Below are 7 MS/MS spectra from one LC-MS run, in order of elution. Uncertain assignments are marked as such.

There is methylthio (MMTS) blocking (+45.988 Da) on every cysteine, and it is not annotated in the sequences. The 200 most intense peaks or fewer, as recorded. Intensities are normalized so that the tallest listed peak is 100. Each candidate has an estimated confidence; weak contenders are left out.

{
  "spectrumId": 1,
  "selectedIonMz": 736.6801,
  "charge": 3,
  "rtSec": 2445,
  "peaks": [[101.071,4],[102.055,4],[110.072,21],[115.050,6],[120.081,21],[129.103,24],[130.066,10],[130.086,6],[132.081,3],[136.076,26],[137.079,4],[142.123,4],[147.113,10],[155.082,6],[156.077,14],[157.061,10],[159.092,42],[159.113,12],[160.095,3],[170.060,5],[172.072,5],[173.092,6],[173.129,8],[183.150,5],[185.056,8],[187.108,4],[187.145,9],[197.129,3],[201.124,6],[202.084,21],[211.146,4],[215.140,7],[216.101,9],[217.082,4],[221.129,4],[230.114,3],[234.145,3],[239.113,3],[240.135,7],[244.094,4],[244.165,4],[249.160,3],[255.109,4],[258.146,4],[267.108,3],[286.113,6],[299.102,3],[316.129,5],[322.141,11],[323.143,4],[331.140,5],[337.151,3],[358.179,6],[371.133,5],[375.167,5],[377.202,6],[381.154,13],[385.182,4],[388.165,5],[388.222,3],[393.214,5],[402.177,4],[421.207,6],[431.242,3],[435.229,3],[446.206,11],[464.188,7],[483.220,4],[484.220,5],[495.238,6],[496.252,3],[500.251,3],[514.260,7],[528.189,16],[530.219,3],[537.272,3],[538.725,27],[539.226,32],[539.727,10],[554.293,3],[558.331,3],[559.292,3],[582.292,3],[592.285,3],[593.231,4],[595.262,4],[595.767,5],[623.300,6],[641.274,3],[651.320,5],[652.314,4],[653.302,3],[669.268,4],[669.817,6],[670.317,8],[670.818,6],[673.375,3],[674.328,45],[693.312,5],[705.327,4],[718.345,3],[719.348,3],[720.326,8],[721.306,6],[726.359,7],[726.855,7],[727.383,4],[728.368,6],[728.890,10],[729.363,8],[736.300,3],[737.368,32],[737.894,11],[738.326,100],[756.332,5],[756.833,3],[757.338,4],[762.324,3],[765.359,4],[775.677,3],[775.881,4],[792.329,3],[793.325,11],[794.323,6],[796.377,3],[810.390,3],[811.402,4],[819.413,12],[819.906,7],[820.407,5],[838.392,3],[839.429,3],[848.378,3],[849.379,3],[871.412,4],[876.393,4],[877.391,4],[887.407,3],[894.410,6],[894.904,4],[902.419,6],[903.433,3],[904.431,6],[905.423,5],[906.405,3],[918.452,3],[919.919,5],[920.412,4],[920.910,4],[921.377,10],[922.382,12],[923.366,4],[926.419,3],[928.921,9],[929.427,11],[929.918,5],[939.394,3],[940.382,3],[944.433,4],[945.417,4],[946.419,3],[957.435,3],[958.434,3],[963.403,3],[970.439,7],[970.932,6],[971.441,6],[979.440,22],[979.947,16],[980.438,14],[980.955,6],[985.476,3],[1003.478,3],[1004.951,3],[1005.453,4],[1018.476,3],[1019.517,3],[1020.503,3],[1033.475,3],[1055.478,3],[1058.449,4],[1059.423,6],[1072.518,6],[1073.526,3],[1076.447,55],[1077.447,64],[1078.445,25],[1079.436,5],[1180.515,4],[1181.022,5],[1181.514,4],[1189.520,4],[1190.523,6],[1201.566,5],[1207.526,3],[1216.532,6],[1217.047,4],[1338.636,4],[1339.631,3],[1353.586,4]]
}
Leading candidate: LTNGNVVSAYIPGEGHDAQEH - leaning, 75% / none of these - doubtful, 25%
Fragment assignments: 101.071 is imm Q, 102.055 is imm E, 110.072 is imm H, 136.076 is imm Y, 137.079 is imm Y isotope, 156.077 is y1, 187.145 is a2, 197.129 is b2-H2O, 215.140 is b2, 267.108 is y2-H2O, 388.165 is y7-H2O^2, 483.220 is b5-NH3, 484.220 is y4, 500.251 is b5, 538.725 is y10^2, 539.226 is y10^2 isotope, 539.727 is y10^2 2nd isotope, 582.292 is b6-NH3, 595.262 is y11^2, 595.767 is y11^2 isotope, 793.325 is y7, 794.323 is y7 isotope, 839.429 is b9-NH3, 1018.476 is b20-NH3^2, 1019.517 is b10, 1059.423 is y10-NH3, 1076.447 is y10, 1077.447 is y10 isotope, 1078.445 is y10 2nd isotope, 1189.520 is y11

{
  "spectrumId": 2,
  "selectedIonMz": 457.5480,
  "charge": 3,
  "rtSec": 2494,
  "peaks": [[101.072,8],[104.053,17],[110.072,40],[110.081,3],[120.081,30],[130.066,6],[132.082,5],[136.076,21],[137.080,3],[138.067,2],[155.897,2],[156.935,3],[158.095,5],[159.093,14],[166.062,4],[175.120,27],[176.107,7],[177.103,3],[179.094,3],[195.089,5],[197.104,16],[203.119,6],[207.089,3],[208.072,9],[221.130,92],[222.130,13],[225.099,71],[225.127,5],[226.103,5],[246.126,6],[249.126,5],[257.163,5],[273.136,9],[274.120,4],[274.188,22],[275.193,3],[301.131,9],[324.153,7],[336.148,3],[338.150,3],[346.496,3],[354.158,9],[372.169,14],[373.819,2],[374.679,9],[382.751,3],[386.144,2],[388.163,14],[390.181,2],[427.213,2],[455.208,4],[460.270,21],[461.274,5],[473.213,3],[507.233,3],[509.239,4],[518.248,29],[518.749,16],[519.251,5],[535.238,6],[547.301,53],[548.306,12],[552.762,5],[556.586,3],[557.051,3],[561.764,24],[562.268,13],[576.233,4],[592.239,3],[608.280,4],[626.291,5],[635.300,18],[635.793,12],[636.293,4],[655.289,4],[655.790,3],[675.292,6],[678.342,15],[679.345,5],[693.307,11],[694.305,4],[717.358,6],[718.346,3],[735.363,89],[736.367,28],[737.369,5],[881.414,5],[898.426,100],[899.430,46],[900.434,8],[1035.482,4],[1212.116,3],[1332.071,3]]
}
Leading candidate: unidentified

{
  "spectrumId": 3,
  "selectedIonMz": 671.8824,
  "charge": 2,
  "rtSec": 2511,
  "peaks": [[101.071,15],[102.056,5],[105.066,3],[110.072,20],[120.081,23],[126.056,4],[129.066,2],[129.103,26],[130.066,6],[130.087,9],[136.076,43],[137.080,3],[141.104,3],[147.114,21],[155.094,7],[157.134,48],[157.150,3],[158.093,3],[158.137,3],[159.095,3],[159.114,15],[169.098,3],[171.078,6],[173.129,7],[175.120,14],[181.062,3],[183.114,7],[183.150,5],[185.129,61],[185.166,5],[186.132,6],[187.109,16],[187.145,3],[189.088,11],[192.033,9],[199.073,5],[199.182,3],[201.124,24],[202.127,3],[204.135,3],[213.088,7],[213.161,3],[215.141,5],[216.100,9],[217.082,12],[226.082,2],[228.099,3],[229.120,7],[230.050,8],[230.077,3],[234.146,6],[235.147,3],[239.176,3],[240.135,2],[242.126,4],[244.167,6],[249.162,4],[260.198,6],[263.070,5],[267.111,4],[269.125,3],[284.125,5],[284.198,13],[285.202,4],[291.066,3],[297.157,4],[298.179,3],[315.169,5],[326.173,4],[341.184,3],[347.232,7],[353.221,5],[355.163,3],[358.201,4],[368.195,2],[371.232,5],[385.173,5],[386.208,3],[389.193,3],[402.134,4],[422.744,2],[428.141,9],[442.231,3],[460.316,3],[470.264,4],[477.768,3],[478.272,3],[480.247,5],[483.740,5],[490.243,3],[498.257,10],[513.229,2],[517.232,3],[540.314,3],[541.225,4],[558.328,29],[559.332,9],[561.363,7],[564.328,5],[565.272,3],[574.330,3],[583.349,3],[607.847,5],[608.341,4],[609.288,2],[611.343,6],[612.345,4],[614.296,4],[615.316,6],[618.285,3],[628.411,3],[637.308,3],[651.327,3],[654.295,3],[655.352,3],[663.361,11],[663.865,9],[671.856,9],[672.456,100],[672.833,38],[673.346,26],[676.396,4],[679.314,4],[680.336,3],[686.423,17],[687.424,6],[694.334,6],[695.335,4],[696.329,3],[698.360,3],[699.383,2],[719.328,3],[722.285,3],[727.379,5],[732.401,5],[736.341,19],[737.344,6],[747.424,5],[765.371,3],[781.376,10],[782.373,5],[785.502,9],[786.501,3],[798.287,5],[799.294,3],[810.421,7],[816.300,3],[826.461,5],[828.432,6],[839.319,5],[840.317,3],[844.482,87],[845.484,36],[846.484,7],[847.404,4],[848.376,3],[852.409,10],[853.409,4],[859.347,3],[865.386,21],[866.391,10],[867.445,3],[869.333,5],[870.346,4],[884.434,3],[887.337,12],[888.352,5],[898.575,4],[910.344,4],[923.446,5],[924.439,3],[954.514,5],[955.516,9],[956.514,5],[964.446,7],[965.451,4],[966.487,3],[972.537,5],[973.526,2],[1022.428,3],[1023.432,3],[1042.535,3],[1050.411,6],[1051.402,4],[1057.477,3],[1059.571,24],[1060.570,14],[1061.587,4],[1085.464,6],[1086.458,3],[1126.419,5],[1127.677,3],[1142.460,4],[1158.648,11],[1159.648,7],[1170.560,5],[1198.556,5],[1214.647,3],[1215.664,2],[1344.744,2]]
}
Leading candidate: AIVSQPADTLLSK - confident, 99%
From protein: Mitochondrial phosphate carrier protein (MIR1, P23641)
Taxon: Saccharomyces cerevisiae
Peptide ends: one end was not made by the enzyme
Fragment assignments: 101.071 is imm Q, 129.103 is y1-H2O, 130.087 is y1-NH3, 147.114 is y1, 157.134 is a2, 158.137 is a2 isotope, 185.129 is b2, 186.132 is b2 isotope, 234.146 is y2, 284.125 is int PAD, 284.198 is b3, 285.202 is b3 isotope, 297.157 is int QPA, 315.169 is int VSQ, 347.232 is y3, 353.221 is b4-H2O, 371.232 is b4, 385.173 is int PADT, 422.744 is y8^2, 460.316 is y4, 477.768 is y9-H2O^2, 478.272 is y9-H2O^2 isotope, 498.257 is int PADTL, 561.363 is y5, 611.343 is int PADTLL, 612.345 is int PADTLL isotope, 663.361 is prec-NH3^2, 663.865 is prec-NH3^2 isotope, 676.396 is y6, 747.424 is y7, 765.371 is b8-NH3, 826.461 is y8-H2O, 844.482 is y8, 845.484 is y8 isotope, 846.484 is y8 2nd isotope, 954.514 is y9-H2O, 955.516 is y9-NH3, 956.514 is y9-NH3 isotope, 972.537 is y9, 1042.535 is y10-NH3, 1059.571 is y10, 1060.570 is y10 isotope, 1158.648 is y11, 1159.648 is y11 isotope

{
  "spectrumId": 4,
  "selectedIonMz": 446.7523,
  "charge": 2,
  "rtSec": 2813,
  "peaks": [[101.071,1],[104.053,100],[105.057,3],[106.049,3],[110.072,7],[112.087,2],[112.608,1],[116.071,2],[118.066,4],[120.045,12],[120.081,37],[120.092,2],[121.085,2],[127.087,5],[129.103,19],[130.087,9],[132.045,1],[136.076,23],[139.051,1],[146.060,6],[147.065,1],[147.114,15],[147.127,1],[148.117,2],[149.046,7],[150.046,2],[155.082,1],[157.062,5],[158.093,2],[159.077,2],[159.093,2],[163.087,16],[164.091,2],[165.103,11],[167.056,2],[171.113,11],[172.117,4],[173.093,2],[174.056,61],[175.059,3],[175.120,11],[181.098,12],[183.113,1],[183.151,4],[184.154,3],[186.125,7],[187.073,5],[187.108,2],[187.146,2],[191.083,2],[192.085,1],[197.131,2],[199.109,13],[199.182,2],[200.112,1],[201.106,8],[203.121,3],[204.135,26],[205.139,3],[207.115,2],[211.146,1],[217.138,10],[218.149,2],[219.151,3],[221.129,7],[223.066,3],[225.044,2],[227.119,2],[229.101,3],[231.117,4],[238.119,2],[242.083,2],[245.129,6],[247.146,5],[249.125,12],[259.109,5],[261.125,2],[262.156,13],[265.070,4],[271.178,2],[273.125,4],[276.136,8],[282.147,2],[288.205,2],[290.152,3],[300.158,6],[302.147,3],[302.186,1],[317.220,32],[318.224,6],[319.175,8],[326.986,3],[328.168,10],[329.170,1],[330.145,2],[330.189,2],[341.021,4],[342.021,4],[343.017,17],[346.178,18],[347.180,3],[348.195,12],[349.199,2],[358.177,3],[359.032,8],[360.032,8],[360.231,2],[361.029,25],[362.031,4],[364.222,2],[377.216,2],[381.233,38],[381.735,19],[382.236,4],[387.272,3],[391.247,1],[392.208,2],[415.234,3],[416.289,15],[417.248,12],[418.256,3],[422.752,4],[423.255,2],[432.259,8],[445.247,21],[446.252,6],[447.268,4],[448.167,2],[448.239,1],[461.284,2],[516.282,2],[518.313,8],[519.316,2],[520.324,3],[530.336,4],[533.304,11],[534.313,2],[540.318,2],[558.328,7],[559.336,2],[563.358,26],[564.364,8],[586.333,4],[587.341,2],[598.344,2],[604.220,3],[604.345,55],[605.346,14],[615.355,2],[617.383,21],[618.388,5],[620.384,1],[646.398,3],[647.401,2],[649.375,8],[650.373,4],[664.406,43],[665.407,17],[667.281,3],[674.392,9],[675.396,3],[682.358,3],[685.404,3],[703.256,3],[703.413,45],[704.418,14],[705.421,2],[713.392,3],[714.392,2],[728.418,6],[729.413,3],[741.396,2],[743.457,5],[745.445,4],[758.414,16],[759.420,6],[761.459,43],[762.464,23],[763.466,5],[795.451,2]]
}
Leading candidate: MPTFVLGK - confident, 99%
From protein: Thioredoxin-3, mitochondrial (TRX3, P25372)
Taxon: Saccharomyces cerevisiae
Peptide ends: one end was not made by the enzyme
Fragment assignments: 104.053 is imm M, 105.057 is imm M isotope, 120.081 is imm F, 121.085 is imm F isotope, 129.103 is y1-H2O, 130.087 is y1-NH3, 147.114 is y1, 148.117 is y1 isotope, 186.125 is y2-H2O, 187.108 is y2-NH3, 201.106 is a2, 204.135 is y2, 205.139 is y2 isotope, 229.101 is b2, 317.220 is y3, 318.224 is y3 isotope, 328.168 is int PTF-H2O, 329.170 is int PTF-H2O isotope, 346.178 is int PTF, 347.180 is int PTF isotope, 348.195 is int TFV, 349.199 is int TFV isotope, 360.231 is int FVL, 381.233 is y7^2, 381.735 is y7^2 isotope, 382.236 is y7^2 2nd isotope, 416.289 is y4, 445.247 is int PTFV, 446.252 is int PTFV isotope, 558.328 is int PTFVL, 559.336 is int PTFVL isotope, 563.358 is y5, 564.364 is y5 isotope, 615.355 is int PTFVLG, 646.398 is y6-H2O, 647.401 is y6-H2O isotope, 664.406 is y6, 665.407 is y6 isotope, 761.459 is y7, 762.464 is y7 isotope, 763.466 is y7 2nd isotope

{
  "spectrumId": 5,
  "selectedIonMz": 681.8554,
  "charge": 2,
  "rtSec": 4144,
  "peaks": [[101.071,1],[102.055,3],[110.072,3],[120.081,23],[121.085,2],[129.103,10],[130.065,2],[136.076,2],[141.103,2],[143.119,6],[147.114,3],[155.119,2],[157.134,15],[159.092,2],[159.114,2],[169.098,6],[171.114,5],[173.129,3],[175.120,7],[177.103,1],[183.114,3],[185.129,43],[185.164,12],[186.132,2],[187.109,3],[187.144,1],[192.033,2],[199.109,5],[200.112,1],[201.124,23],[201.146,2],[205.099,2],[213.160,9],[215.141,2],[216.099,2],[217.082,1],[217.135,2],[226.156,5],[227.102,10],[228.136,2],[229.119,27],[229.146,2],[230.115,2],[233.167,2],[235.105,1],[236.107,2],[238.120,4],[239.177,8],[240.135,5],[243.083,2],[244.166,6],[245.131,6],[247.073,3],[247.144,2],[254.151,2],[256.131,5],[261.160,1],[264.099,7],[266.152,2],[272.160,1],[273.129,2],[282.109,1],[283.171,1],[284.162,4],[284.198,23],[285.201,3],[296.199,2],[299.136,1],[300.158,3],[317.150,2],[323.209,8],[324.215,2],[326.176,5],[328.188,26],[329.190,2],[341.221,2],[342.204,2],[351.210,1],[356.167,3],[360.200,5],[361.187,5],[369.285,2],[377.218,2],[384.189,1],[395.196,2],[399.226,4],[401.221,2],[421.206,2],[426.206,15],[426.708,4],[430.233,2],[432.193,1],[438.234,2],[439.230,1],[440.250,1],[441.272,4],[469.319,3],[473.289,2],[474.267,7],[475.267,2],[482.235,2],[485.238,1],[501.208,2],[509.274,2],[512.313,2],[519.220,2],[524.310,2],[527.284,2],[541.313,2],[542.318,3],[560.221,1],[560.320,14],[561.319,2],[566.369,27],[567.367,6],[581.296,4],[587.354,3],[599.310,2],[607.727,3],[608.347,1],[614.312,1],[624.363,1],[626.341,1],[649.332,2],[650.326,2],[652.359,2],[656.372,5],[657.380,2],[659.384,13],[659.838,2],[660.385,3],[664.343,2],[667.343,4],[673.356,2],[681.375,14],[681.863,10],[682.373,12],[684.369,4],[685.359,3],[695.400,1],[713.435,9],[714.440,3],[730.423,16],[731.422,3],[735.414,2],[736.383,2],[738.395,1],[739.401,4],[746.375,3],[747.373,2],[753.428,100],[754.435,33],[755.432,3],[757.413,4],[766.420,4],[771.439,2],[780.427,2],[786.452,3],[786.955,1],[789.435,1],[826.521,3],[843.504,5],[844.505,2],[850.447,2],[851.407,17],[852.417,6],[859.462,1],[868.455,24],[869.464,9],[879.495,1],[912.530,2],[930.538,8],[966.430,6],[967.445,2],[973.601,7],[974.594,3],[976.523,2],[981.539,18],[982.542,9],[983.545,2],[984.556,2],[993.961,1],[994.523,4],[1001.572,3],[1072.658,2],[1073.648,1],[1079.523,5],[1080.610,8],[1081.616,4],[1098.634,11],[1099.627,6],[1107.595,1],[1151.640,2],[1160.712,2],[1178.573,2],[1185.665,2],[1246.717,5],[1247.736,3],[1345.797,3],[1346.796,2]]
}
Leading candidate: LAVLDPS(+79.97)ILGER - confident, 99%
From protein: Intermembrane lipid transfer protein VPS13 (VPS13, Q07878)
Taxon: Saccharomyces cerevisiae
Fragment assignments: 102.055 is imm E, 157.134 is a2, 175.120 is y1, 185.129 is b2, 186.132 is b2 isotope, 284.198 is b3, 285.201 is b3 isotope, 300.158 is int LGE, 328.188 is int VLD, 329.190 is int VLD isotope, 361.187 is y3, 377.218 is y7-H3PO4^2, 399.226 is int AVLD, 426.206 is y7^2, 426.708 is y7^2 isotope, 474.267 is y4, 475.267 is y4 isotope, 512.313 is b5, 587.354 is y5, 656.372 is y6-H3PO4, 657.380 is y6-H3PO4 isotope, 673.356 is prec-NH3^2, 681.863 is prec^2, 753.428 is y7-H3PO4, 754.435 is y7-H3PO4 isotope, 755.432 is y7-H3PO4 2nd isotope, 851.407 is y7, 852.417 is y7 isotope, 868.455 is y8-H3PO4, 869.464 is y8-H3PO4 isotope, 966.430 is y8, 981.539 is y9-H3PO4, 982.542 is y9-H3PO4 isotope, 983.545 is y9-H3PO4 2nd isotope, 984.556 is y9-H3PO4 3rd isotope, 1079.523 is y9, 1080.610 is y10-H3PO4, 1081.616 is y10-H3PO4 isotope, 1151.640 is y11-H3PO4, 1178.573 is y10

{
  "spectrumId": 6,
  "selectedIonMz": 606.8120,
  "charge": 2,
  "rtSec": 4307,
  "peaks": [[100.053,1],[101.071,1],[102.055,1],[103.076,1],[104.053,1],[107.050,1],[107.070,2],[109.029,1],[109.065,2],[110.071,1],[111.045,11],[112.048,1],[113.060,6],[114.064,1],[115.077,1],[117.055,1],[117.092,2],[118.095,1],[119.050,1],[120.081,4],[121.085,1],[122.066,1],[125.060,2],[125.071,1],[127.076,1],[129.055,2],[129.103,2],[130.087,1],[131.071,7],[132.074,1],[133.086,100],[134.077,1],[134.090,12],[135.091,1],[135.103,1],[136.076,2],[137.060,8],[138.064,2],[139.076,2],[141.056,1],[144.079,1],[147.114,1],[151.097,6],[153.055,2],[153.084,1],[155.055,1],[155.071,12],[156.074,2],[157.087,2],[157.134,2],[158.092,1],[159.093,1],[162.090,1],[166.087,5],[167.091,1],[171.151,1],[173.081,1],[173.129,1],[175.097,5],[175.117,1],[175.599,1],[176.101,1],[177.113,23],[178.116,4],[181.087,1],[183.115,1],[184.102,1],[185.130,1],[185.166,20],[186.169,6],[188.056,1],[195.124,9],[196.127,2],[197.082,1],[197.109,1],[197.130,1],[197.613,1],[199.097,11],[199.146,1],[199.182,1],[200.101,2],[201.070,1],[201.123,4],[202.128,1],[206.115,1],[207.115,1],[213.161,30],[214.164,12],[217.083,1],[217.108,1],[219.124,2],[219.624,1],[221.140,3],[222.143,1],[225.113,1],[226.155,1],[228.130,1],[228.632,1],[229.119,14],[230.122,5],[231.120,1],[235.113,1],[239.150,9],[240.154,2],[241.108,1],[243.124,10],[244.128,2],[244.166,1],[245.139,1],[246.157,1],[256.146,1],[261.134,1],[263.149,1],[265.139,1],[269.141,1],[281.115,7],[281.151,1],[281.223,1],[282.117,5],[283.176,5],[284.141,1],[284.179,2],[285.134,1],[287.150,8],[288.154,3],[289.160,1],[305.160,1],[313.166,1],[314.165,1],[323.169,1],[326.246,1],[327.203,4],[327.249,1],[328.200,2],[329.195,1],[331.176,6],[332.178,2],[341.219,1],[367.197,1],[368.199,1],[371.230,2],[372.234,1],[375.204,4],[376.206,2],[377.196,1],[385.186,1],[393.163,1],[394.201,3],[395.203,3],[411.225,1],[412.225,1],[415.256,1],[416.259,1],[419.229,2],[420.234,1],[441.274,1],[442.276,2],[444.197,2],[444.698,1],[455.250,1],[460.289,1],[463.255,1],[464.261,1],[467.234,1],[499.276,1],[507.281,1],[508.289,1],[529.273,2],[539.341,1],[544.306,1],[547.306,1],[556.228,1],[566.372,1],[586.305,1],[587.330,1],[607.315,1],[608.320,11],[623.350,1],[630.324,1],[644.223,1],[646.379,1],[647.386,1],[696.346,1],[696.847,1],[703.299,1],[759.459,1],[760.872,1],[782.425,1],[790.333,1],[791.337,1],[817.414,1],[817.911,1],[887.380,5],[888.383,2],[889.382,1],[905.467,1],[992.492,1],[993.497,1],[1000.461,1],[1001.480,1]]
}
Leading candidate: IVLPSFYCPK - tentative, 55% / none of these - tentative, 45%
Fragment assignments: 120.081 is imm F, 121.085 is imm F isotope, 129.103 is y1-H2O, 130.087 is y1-NH3, 136.076 is imm Y, 147.114 is y1, 185.166 is a2, 186.169 is a2 isotope, 213.161 is b2, 214.164 is b2 isotope, 226.155 is y2-H2O, 244.166 is y2, 326.246 is b3, 393.163 is y3, 444.197 is y7^2, 444.698 is y7^2 isotope, 556.228 is y4, 703.299 is y5, 790.333 is y6, 791.337 is y6 isotope, 887.380 is y7, 888.383 is y7 isotope, 889.382 is y7 2nd isotope, 1000.461 is y8

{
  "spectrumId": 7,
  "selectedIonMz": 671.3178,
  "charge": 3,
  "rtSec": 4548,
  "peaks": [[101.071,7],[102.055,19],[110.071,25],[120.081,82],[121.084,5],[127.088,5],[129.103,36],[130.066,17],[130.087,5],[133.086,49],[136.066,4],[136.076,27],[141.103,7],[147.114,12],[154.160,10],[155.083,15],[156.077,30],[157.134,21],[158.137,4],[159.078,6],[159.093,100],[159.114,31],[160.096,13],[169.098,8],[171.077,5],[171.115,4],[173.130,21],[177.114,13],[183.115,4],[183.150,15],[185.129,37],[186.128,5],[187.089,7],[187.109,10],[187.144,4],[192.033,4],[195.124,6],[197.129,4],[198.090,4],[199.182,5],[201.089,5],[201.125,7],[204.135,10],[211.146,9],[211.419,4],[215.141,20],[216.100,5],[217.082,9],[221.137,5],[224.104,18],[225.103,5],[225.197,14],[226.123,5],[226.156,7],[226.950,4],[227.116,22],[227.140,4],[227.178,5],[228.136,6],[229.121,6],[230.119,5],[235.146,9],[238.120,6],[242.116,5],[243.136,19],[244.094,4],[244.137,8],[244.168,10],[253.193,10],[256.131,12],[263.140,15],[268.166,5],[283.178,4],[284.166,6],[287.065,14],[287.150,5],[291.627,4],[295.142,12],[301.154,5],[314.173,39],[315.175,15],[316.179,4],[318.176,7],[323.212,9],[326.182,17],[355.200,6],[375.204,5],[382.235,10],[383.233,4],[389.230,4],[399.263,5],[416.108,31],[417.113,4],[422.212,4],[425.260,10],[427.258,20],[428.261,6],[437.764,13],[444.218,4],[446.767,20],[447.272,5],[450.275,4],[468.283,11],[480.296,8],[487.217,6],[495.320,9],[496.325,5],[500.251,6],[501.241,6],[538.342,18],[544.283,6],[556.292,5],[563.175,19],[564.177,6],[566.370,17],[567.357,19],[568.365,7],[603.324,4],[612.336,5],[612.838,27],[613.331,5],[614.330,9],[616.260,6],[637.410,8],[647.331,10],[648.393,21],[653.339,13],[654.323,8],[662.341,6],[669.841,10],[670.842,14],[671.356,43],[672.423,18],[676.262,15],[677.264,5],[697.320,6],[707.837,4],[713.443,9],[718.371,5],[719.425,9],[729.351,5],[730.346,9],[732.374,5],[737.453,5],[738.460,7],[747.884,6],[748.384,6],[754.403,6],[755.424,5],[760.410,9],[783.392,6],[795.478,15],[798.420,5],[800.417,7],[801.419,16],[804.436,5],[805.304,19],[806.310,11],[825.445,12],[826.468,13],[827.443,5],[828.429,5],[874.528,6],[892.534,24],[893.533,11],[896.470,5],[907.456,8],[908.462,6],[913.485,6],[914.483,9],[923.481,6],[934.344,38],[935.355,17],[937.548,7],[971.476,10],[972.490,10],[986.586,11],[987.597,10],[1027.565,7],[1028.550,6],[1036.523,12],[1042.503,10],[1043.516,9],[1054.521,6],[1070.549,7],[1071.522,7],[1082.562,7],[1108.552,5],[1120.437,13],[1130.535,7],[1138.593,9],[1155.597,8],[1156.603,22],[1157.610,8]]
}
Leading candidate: CHEFLEEWPGTVLVVAH - confident, 99%
From protein: Uncharacterized ABC transporter ATP-binding protein YDR061W (YDR061W, Q12298)
Taxon: Saccharomyces cerevisiae
Peptide ends: one end was not made by the enzyme
Fragment assignments: 102.055 is imm E, 110.071 is imm H, 120.081 is imm F, 121.084 is imm F isotope, 156.077 is y1, 159.093 is imm W, 160.096 is imm W isotope, 227.116 is y2, 238.120 is int PGT-H2O, 256.131 is int PGT, 287.065 is b2, 326.182 is y3, 355.200 is int PGTV, 389.230 is y8-H2O^2, 416.108 is b3, 417.113 is b3 isotope, 425.260 is y4, 437.764 is y9-H2O^2, 446.767 is y9^2, 447.272 is y9^2 isotope, 468.283 is int PGTVL, 538.342 is y5, 563.175 is b4, 564.177 is b4 isotope, 567.357 is int PGTVLV, 568.365 is int PGTVLV isotope, 637.410 is y6, 676.262 is b5, 677.264 is b5 isotope, 738.460 is y7, 795.478 is y8, 805.304 is b6, 806.310 is b6 isotope, 874.528 is y9-H2O, 892.534 is y9, 893.533 is y9 isotope, 934.344 is b7, 935.355 is b7 isotope, 1120.437 is b8

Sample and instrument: Species of origin: Saccharomyces cerevisiae. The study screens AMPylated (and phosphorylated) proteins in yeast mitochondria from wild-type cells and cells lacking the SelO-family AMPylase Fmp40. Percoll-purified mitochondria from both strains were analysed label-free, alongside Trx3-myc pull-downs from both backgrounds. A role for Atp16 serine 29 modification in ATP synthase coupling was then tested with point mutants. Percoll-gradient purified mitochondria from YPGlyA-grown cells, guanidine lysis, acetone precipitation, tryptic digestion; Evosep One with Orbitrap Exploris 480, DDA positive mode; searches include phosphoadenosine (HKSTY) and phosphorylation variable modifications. Recorded for this sample: material: mitochondria; method: Orbitrap Exploris 480, DDA positive mode. Protease for the digest: trypsin.